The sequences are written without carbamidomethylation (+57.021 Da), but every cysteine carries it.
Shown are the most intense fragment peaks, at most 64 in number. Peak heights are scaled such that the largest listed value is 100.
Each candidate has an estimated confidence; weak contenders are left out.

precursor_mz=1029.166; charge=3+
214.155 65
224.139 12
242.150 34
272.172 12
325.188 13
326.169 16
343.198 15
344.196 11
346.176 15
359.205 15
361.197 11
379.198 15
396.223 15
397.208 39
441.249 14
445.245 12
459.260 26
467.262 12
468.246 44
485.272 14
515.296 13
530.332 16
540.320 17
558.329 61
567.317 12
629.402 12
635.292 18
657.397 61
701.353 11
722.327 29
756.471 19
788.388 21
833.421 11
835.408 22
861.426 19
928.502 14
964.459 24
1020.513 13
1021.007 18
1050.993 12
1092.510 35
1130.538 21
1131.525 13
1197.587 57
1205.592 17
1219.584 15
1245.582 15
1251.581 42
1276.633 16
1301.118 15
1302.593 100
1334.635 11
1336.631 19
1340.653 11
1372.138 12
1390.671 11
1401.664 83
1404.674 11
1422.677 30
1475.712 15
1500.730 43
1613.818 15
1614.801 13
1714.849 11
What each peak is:
* 635.292 = y5
* 722.327 = y6
* 835.408 = y7
* 964.459 = y8
* 1092.510 = y9
* 1205.592 = y10
* 1276.633 = y11
* 1404.674 = y12
* 1475.712 = y13
* 1050.993 = y19++
* 1251.581 = y23++
* 1301.118 = y24++
* 1336.631 = y25++
* 1372.138 = y26++
* 1422.677 = y27++
* 242.150 = b2
* 343.198 = b3
* 485.272 = b5
* 1219.584 = y23-CH4SO++
* 1390.671 = y27-CH4SO++
* 224.139 = b2-H2O
* 325.188 = b3-H2O
* 326.169 = b3-NH3
* 396.223 = b4-H2O
* 397.208 = b4-NH3
* 467.262 = b5-H2O
* 468.246 = b5-NH3
* 567.317 = b6-NH3
* 1197.587 = b13-NH3
* 1334.635 = b14-NH3
* 214.155 = a2
* 441.249 = QAIQ internal
Sequence: QITAAVSAQDAGTHQMAQAIQELSGQM(+15.99)QR - 99%
PTMs: oxidation on M27 | Formula: C125H209N41O46S2 | Calculated mass: 3084.4717 Da | Cleavages seen: 15 of 28 | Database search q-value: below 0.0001 | Protein's organism: Myxococcus xanthus | Observed mass: 3084.476 Da | Residues the ladder does not order: Q1-I2, S7-D10, A11-M16, G25-R29

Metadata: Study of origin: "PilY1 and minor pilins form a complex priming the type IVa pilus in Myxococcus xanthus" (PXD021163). The biological material was derived from Myxococcus xanthus DK 1622. The sample: strain: DK1622 derivative. Proteins were cut into peptides with trypsin. The instrument in this experiment was Q Exactive.